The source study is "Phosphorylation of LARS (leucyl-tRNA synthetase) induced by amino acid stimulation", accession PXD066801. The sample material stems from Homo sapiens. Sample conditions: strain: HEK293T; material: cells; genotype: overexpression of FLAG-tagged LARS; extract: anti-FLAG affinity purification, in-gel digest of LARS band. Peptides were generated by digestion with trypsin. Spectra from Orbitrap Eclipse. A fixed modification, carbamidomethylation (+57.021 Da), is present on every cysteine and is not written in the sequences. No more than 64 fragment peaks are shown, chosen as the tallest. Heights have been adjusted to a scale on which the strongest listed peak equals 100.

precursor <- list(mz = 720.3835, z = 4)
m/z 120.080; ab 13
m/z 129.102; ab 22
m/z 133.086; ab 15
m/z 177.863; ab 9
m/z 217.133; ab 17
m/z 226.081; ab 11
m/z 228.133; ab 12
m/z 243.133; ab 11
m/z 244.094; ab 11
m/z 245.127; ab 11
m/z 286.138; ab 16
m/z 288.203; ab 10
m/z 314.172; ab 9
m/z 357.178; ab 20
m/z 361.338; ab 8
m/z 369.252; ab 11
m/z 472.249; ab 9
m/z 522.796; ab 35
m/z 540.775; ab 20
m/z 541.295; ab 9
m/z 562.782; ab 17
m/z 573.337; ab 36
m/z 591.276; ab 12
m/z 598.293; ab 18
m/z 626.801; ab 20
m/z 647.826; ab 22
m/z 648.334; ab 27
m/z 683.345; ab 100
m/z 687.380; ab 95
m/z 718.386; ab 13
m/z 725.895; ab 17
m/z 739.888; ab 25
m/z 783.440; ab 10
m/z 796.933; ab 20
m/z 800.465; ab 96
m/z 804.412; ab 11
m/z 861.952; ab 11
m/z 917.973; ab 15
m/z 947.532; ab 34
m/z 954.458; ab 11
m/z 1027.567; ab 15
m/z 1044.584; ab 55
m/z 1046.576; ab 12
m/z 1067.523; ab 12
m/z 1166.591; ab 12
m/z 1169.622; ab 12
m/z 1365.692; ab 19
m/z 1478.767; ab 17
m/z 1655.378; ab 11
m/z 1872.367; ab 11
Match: LGDPAEYAHLVQAIIENPFLNGEVIR (0.90)
PTMs: none
Formula: C131H204N34O39
Calculated monoisotopic mass: 2877.5025 Da
Precursor error: +0.8 ppm
Matched intensity: 68%
Protein match: 3-hydroxyacyl-CoA dehydrogenase type-2 (HSD17B10, Q99714)
Position in protein: 227-252
Residues the ladder does not order: L1-D3, P4-L10, I15-N17, G22-V24, I25-R26
Peaks accounted for: Imm-F (120.080); int(PF-CO) (217.133); int(EN-H2O) (226.081); int(VQ) (228.133); int(IE) (243.133); int(EN) (244.094); int(PF) (245.127); b3 (286.138); y2 (288.203); int(IEN) (357.178); y9(2+) (522.796); y5 (573.337); b12(2+) (647.826); b13(2+) (683.345); y6 (687.380); b14(2+) (739.888); y7-NH3 (783.440); y7 (800.465); b17(2+) (917.973); y8 (947.532); y9-NH3 (1027.567); y9 (1044.584); b10 (1067.523); b11 (1166.591); b13 (1365.692); b14 (1478.767)